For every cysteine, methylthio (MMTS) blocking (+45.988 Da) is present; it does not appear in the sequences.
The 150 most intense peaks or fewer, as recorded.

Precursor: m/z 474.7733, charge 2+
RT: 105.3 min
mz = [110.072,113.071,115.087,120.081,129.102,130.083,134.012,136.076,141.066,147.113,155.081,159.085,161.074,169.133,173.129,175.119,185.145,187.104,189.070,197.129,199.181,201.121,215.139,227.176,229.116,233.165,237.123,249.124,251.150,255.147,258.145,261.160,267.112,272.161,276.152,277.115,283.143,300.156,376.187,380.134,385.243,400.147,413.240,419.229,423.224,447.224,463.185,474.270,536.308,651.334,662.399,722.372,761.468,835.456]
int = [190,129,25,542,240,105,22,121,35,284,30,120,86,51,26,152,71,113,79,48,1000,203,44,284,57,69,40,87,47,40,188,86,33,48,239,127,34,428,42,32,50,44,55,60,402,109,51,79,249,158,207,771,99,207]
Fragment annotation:
y1 147.113
y3 423.224
y4 536.308
y5 651.334
y6 722.372
y7 835.456
b2 227.176
b4 413.240
y1-H2O 129.102
y2-H2O 258.145
a2 199.181
a4 385.243
internal IF-CO 233.165
internal IF 261.160
internal LAD 300.156
internal DIF 376.187
internal ADIF 447.224
Imm-F 120.081
Plausible peptides:
#1 LLADIFEK [99%]
Mods: none | Elemental formula: C45H73N9O13 | Monoisotopic mass: 947.5328 Da | Precursor error: -0.8 ppm | Bond coverage: 6 of 7 | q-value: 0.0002 | Protein: Leucine rich pentatricopeptide repeat containing (LRPPRC, A0A8V0ZKH6) | Protein positions: 1027-1034 | Protein's organism: Gallus gallus | Measured neutral mass: 947.532 Da | Residues whose order the peaks leave open: F6-E7

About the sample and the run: Source species: Gallus gallus. Recorded for this sample: strain: specific-pathogen-free White Leghorn; material: spleen; time: 4 days post-infection. The enzyme used for digestion was trypsin. Spectrometer: Q Exactive.